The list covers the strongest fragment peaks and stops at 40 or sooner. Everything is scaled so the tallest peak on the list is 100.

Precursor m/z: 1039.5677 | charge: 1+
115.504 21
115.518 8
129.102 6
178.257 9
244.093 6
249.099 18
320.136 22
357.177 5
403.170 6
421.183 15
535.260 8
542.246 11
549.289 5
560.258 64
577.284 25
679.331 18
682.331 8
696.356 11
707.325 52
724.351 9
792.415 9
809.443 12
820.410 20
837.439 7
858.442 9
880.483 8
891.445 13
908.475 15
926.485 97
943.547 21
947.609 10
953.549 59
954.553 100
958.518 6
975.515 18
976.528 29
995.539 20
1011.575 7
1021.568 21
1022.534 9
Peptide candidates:
  [-17.0265]-QHATRFIAL 99%
Molecular formula: C48H74N14O12; Monoisotopic mass: 1038.5611 Da; Cleavages seen: 7 of 8; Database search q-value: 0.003; Source protein: CWF19-like protein 1 (CWF19L1, Q69YN2); Residues: 218-226; Taxon: Homo sapiens; Measured neutral mass: 1038.560 Da
Fragment annotation:
| m/z | ion |
|---|---|
| 249.10 | b2 |
| 320.14 | b3 |
| 403.17 | b4-H2O |
| 421.18 | b4 |
| 549.29 | a5 |
| 560.26 | b5-NH3 |
| 577.28 | b5 |
| 696.36 | a6 |
| 707.33 | b6-NH3 |
| 724.35 | b6 |
| 809.44 | a7 |
| 820.41 | b7-NH3 |
| 837.44 | b7 |
| 880.48 | a8 |
| 891.45 | b8-NH3 |
| 908.48 | b8 |
| 1021.57 | precursor-H2O |
| 1022.53 | precursor-NH3 |

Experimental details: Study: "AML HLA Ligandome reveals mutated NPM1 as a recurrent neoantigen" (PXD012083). Sample source (organism): Homo sapiens. Cell lysis, HLA class I capture with W6/32 or HLA-DR capture with L243 on Protein A Sepharose, acetic acid elution, MWCO filtration, C18 StageTip desalting; nanoLC-MS/MS on in-house C18 columns, Orbitrap Elite (patients) or Fusion Lumos (cell lines). Experimental condition: clinical group: acute myeloid leukemia; extract: HLA-bound peptides (immunoprecipitation). Undigested sample; no protease applied. The fragments were produced by HCD.